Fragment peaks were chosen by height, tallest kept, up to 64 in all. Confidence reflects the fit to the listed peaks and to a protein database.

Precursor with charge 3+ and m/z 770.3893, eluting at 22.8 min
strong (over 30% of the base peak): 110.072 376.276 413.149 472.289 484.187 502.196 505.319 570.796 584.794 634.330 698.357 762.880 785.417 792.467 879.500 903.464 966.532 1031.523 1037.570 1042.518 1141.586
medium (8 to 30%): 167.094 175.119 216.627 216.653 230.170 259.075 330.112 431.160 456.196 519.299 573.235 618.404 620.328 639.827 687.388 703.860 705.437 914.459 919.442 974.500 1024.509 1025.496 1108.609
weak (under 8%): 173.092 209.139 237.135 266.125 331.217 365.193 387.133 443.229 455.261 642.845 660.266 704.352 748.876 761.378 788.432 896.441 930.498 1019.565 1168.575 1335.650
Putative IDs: {"(+229.16)-TTSPATDAGHVQEPSEPSLR": 0.99}
PTMs: a TMT 6/10/11-plex tag on the N-terminus
Chemical formula: C94[13C]4H158N27[15N]O36
Monoisotopic mass: 2308.1498 Da
Precursor error: -1.6 ppm
Bonds covered: 13 of 19
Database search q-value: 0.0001
Organism: Rattus norvegicus
Measured neutral mass: 2308.146 Da
Labelled peaks: 175.119: y1, 472.289: y4, 785.417: y7, 914.459: y8, 1042.518: y9, 1141.586: y10, 639.827: y11²⁺, 703.860: y13²⁺, 331.217: b1, 519.299: b3, 687.388: b5, 788.432: b6, 903.464: b7, 974.500: b8, 1031.523: b9, 1168.575: b10, 584.794: b10²⁺, 634.330: b11²⁺, 698.357: b12²⁺, 762.880: b13²⁺, 919.442: b16²⁺, 455.261: y4-NH3, 896.441: y8-H2O, 1024.509: y9-H2O, 1025.496: y9-NH3, 173.092: internal AT, 209.139: internal HV-CO, 237.135: internal HV, 266.125: internal AGH, 365.193: internal HVQ, 110.072: imm. H, 230.170: cleaved tag

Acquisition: In terms of species, the sample is from Rattus norvegicus. The peptides result from digestion with trypsin. Fragmentation was carried out by HCD, with Q Exactive HF as the instrument.